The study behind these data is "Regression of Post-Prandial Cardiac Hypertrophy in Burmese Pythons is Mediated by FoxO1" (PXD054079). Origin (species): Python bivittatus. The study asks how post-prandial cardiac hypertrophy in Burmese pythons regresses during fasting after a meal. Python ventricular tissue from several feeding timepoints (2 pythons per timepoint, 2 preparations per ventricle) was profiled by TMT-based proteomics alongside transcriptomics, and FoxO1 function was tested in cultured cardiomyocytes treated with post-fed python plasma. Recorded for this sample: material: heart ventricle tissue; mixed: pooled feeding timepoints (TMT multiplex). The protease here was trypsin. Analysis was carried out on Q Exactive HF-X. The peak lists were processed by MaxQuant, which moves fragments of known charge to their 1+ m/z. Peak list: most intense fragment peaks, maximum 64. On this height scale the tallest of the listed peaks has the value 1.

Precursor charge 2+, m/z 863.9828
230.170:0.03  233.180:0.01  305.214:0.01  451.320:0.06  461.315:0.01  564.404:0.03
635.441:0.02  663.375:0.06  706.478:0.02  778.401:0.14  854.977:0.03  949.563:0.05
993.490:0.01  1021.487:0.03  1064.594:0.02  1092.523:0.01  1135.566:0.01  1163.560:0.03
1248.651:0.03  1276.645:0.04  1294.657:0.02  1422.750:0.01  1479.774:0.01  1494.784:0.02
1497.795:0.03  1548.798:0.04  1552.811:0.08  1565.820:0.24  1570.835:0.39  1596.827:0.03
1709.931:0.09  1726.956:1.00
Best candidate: [+304.2071]-RSDDNEAALK[+304.2071] (confidence 0.99)
Molecular formula: C60[13C]14H125N17[15N]4O25; Bonds covered: 7 of 9; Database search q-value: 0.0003; Species: Python bivittatus
Fragment annotation:
| m/z | ion |
|---|---|
| 305.214 | tag ion |
| 451.320 | y1 |
| 461.315 | b1 |
| 564.404 | y2 |
| 635.441 | y3 |
| 663.375 | b3 |
| 706.478 | y4 |
| 778.401 | b4 |
| 854.977 | p-H2O²⁺ |
| 949.563 | y6 |
| 993.490 | a6 |
| 1021.487 | b6 |
| 1064.594 | y7 |
| 1092.523 | b7 |
| 1135.566 | a8 |
| 1163.560 | b8 |
| 1248.651 | a9 |
| 1276.645 | b9 |
| 1726.956 | p |